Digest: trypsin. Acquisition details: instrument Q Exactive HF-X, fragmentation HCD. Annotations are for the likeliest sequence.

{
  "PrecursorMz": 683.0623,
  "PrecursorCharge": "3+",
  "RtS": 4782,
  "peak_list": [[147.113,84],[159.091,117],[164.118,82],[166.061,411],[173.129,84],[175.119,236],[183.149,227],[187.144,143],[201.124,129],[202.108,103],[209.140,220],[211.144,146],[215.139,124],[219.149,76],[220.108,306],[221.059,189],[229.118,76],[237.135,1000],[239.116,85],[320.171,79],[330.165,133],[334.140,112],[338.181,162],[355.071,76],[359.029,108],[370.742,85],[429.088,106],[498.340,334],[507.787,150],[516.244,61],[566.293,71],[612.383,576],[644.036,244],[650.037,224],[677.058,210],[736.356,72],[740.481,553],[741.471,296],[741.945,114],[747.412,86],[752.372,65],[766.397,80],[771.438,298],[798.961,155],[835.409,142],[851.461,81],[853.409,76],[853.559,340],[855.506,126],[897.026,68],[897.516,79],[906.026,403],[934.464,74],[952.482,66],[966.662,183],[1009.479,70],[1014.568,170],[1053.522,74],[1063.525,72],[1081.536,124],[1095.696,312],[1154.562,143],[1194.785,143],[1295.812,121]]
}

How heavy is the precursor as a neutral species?
In daltons, 2046.165, from (m/z − 1.00728) × 3.

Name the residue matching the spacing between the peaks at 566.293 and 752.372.
Gap: 186.079 | Match: tryptophan (W) | Residue mass: 186.079

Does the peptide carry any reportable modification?
No, none to report.

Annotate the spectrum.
[(175.12, "y1"), (498.34, "y4"), (612.38, "y5"), (740.48, "y6"), (370.74, "y6^2"), (853.56, "y7"), (966.66, "y8"), (1095.70, "y9"), (1295.81, "y11"), (798.96, "y13^2"), (855.51, "y14^2"), (906.03, "y15^2"), (650.04, "y16^3"), (237.14, "b2"), (338.18, "b3"), (566.29, "b5"), (752.37, "b6"), (853.41, "b7"), (952.48, "b8"), (1081.54, "b9"), (897.03, "y15-H2O^2"), (897.52, "y15-NH3^2"), (320.17, "b3-H2O"), (835.41, "b7-H2O"), (934.46, "b8-H2O"), (1063.53, "b9-H2O"), (209.14, "a2"), (677.06, "prec-H2O^3"), (173.13, "internal TV-CO"), (183.15, "internal PI-CO"), (187.14, "internal TI-CO"), (201.12, "internal TV"), (211.14, "internal PI"), (215.14, "internal TI"), (229.12, "internal ID"), (239.12, "internal HT"), (330.17, "internal TID"), (516.24, "internal TIDW"), (159.09, "immonium W")]

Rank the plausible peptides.
VHTIDWTVELLKNPILR (0.99)